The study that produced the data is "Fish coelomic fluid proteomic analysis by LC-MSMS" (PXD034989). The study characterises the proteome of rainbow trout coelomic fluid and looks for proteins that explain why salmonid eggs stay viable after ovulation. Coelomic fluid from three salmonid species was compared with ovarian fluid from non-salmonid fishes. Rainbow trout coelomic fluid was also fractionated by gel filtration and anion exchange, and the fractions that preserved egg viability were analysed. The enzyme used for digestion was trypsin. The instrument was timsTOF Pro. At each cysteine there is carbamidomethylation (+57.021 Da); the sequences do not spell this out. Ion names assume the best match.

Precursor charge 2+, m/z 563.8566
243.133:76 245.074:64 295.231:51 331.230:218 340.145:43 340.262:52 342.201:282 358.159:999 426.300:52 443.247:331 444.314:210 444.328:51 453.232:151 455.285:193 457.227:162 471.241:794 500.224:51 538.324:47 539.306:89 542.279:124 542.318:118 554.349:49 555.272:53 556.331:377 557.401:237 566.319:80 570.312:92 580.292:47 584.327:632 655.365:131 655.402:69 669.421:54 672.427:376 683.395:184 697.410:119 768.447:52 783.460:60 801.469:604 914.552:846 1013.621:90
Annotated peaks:
331.230 → y3 +IAK
444.314 → y4 +L
557.401 → y5 +I
672.427 → y6 +D
801.469 → y7 +E
914.552 → y8 +L
1013.621 → y9 +V
455.285 → b4
570.312 → b5 +D
683.395 → b6 +I
655.402 → y6-NH3
783.460 → y7-H2O
542.318 → a5
342.201 → internal-VLE
358.159 → internal-LED
457.227 → internal-VLED
471.241 → internal-LEDI
Proposed peptides:
  LVLEDILIAK (almost certain)
Modifications: none; Theoretical neutral mass: 1125.7009 Da; Mass error: -2.0 ppm; Bond coverage: 7 of 9; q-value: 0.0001; Precursor neutral mass: 1125.699 Da